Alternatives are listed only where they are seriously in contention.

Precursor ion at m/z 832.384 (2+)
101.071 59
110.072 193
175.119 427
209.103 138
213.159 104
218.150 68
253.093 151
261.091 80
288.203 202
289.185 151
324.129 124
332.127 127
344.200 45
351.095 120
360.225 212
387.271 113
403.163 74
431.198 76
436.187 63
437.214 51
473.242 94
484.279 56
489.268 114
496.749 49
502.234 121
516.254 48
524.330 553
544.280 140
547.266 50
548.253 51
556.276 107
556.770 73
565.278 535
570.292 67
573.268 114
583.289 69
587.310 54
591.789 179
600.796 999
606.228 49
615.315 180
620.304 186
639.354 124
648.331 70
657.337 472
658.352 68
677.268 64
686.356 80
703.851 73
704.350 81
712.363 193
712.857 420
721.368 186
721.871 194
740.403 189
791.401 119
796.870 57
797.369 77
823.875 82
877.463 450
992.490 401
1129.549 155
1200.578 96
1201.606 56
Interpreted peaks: y_1+ +R 175.119 | y_2+ +I 288.203 | y_3+ +V 387.271 | y_4+ +H 524.330 | y_5+ +D 639.354 | y_6+ +T 740.403 | y_7+ +H 877.463 | y_8+ +D 992.490 | y_8++ 496.749 | y_9+ +H 1129.549 | y_9++ 565.278 | y_10+ +A 1200.578 | y_10++ 600.796 | y_11++ +I 657.337 | y_12++ +Q 721.368 | y_13++ +C[Trioxidation] 796.870 | b_3+ +AC[Trioxidation]Q 351.095 | y_9-H2O++ 556.276 | y_9-NH3++ 556.770 | y_10-H2O++ 591.789 | y_11-H2O++ 648.331 | y_12-H2O++ 712.363 | y_12-NH3++ 712.857 | p-NH3++ 823.875 | internal AH 209.103 | internal VI 213.159 | internal HD 253.093 | internal AHD 324.129 | internal IAHD 437.214 | immonium Q 101.071 | immonium H 110.072 | y_12++ 13C 721.871 | y_13++ 13C 797.369
ID: AC[Trioxidation]QIAHDHTDHVIR
Probability correct: 90%
Calculated monoisotopic mass: 1662.7533 Da; Protein match: Cytochrome P450 4B1 (Cyp4b1, Q64462); Protein positions: 249-262; Neutral mass: 1662.753 Da; Order not fixed by the main ion series: none

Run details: Sample origin: Mus musculus. The sample: genotype: wild type; material: kidney; extract: integral membrane fraction (carbonate-extracted); time: adult. The digesting enzyme was trypsin.